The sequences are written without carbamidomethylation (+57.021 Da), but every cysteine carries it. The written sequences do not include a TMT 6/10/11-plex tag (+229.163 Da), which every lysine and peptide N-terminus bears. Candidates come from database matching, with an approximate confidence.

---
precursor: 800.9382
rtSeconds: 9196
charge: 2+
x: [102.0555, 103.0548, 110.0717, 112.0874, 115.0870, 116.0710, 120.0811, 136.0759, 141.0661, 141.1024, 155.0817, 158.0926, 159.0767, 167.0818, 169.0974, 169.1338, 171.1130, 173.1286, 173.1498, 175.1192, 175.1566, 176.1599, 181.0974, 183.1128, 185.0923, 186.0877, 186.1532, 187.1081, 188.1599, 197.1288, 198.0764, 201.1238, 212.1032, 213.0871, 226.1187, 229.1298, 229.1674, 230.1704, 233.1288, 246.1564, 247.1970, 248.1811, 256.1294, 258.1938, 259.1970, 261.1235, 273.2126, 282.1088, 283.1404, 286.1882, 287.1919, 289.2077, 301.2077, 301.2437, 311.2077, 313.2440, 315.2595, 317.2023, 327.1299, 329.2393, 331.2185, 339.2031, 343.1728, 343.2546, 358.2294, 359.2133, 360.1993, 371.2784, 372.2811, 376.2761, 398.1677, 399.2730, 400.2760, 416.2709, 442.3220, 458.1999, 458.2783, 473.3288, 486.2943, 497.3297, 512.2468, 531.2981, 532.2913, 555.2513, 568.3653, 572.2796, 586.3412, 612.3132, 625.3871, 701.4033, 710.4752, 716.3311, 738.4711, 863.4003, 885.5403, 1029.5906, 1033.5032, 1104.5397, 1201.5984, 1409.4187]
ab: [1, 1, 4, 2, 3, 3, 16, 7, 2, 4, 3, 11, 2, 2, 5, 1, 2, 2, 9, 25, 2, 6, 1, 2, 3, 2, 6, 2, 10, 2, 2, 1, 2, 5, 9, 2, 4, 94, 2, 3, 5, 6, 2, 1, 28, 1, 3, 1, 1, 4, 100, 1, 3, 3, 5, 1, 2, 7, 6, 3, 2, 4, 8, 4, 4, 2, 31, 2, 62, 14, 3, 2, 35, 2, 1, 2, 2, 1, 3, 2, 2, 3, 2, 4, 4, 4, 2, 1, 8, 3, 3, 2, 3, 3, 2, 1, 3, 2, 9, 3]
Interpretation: GIPAGLFGSPDNAR
Conf.: 99%
Alternatives: nothing close
Mods: only the fixed ones | Elemental formula: C68[13C]4H114N19[15N]O21 | Monoisotopic mass: 1599.8572 Da | Error: +2.9 ppm | Intensity explained: 73% | Bonds covered: 11 of 13 | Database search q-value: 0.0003 | Protein match: Uncharacterized protein (EMIHUDRAFT_467805, R1FJD6) | Position in protein: 246-259 | Organism: Emiliania huxleyi | Neutral mass: 1599.862 Da | Order not fixed by the main ion series: G8-S9, P10-D11
Peak assignments:
287.1919,b1+
230.1704,cleaved tag
372.2811,a2+
400.2760,b2+
360.1993,y3+
259.1970,a1+
175.1192,y1+
120.0811,immonium F
158.0926,y1-NH3+
1201.5984,y12+
226.1187,int. PAG
625.3871,b5+
343.1728,y3-NH3+
327.1299,int. PDN
213.0871,int. PD
169.0974,int. PA
568.3653,b4+
572.2796,y5+
141.1024,int. PA-CO
339.2031,int. IPAG
555.2513,y5-NH3+
710.4752,a6+
863.4003,y8+
1033.5032,y10+
246.1564,y2+
738.4711,b6+
185.0923,int. SP
398.1677,int. PDNA
167.0818,int. SP-H2O
1104.5397,y11+
112.0874,immonium R-NH3
885.5403,b7+
716.3311,y7+
458.1999,y4-NH3+
186.0877,int. NA
171.1130,int. GL
229.1298,y2-NH3+
497.3297,b3+
1029.5906,b9+

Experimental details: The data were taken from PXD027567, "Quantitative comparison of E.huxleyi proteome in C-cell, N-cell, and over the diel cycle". The sample derives from Emiliania huxleyi. The proteins underwent trypsin digestion. Instrument: Q Exactive HF, HCD.